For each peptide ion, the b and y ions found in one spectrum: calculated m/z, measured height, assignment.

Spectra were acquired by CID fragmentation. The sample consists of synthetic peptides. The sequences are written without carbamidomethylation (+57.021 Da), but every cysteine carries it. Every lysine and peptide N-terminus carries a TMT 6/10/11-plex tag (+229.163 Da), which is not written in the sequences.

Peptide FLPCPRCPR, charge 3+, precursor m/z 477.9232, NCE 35
175.119  4.0 <y1>
272.172  6.0 <y2>
294.655  5.0 <y4++>
343.182  13.0 <y5++>
377.239  20.0 <b1>
423.197  1.0 <y6++>
432.202  11.0 <y3>
471.723  29.0 <y7++>
490.323  100.0 <b2>
500.784  14.0 <b6++>
528.266  19.0 <y8++>
580.799  13.0 <b7++>
587.375  3.0 <b3>
588.303  1.0 <y4>
629.325  15.0 <b8++>
685.356  1.0 <y5>
747.406  12.0 <b4>

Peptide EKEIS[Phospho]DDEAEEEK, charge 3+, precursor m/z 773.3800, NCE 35
359.213  18.0 <b1>
376.276  38.0 <y1>
382.205  2.0 <y4++>
417.724  5.0 <y5++>
423.260  61.0 <b3++>
479.802  27.0 <b4++>
482.245  2.0 <y6++>
505.318  40.0 <y2>
539.759  1.0 <y7++>
563.302  2.0 <b5++>
620.815  37.0 <b6++>
634.361  52.0 <y3>
678.328  57.0 <b7++>
716.471  14.0 <b2>
737.313  7.0 <y10++>
742.850  100.0 <b8++>
763.404  61.0 <y4>
778.368  2.0 <b9++>
801.835  3.0 <y11++>
834.441  54.0 <y5>
842.890  25.0 <b10++>
845.513  8.0 <b3>
907.411  24.0 <b11++>
958.597  5.0 <b4>
963.483  74.0 <y6>
971.932  30.0 <b12++>
980.464  19.0 <y12++>
1078.510  68.0 <y7>
1193.537  16.0 <y8>
1355.650  2.0 <b7>
1360.536  4.0 <y9>
1473.620  1.0 <y10>

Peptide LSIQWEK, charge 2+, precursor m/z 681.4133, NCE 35
343.254  44.0 <b1>
376.276  68.0 <y1>
430.286  49.0 <b2>
505.318  41.0 <y2>
543.370  41.0 <b3>
671.429  44.0 <b4>
691.398  52.0 <y3>
819.456  57.0 <y4>
857.508  26.0 <b5>
932.540  36.0 <y5>
986.551  47.0 <b6>
1019.572  100.0 <y6>

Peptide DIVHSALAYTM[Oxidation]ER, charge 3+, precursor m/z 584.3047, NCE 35
175.119  1.0 <y1>
304.162  2.0 <y2>
345.197  6.0 <b1>
347.708  31.0 <b4++>
358.158  2.0 <y5++>
391.224  43.0 <b5++>
426.742  87.0 <b6++>
450.218  2.0 <y7++>
451.197  8.0 <y3>
458.281  5.0 <b2>
483.285  87.0 <b7++>
518.803  71.0 <b8++>
529.253  3.0 <y9++>
552.245  26.0 <y4>
557.350  100.0 <b3>
597.782  5.0 <y10++>
600.335  12.0 <b9++>
650.859  2.0 <b10++>
694.409  11.0 <b4>
703.858  4.0 <y12++>
715.308  61.0 <y5>
781.441  1.0 <b5>
786.345  63.0 <y6>
788.898  9.0 <b12++>
852.478  2.0 <b6>
899.429  30.0 <y7>
970.466  12.0 <y8>
1057.498  11.0 <y9>